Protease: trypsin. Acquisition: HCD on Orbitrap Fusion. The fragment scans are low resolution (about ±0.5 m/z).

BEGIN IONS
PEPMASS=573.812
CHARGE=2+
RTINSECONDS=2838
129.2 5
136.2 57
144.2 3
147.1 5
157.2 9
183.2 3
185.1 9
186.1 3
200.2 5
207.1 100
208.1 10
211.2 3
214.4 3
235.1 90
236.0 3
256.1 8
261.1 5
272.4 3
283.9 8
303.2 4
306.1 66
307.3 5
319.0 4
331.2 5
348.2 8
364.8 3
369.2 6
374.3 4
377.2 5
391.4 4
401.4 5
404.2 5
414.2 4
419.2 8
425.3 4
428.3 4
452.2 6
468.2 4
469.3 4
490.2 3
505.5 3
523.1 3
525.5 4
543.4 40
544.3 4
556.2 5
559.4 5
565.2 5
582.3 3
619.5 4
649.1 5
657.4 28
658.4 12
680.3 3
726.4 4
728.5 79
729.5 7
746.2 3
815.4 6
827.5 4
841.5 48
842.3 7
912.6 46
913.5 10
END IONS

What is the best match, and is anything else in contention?
AYALANPDALK
Conf.: near certain, 99%
Not ruled out: n/a

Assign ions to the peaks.
207.1 (a2), 235.1 (b2), 728.5 (y7), 306.1 (b3), 136.2 (immonium Y), 841.5 (y8), 912.6 (y9), 543.4 (y5), 657.4 (y6), 658.4 (y6 iso1), 913.5 (y9 iso1), 419.2 (b4), 729.5 (y7 iso1), 842.3 (y8 iso1), 147.1 (y1), 129.2 (y1-H2O), 331.2 (y3), 428.3 (y4-H2O), 544.3 (y5 iso1), 391.4 (a4), 490.2 (b5)

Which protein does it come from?
Putative aliphatic sulfonates-binding protein (KEC54_01430, A0AAX3WFX3), residues 241 to 251; it is shared, with other genes numbering 2.

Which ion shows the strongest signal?
Identity of m/z 207.1: a2 - the first 2 residues (AY), charge 1+, minus CO.

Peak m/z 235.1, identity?
The identity of the m/z 235.1 peak is b2: the first 2 residues (AY), charge 1+.

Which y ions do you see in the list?
y1, y3, y5, y6, y7, y8 and y9.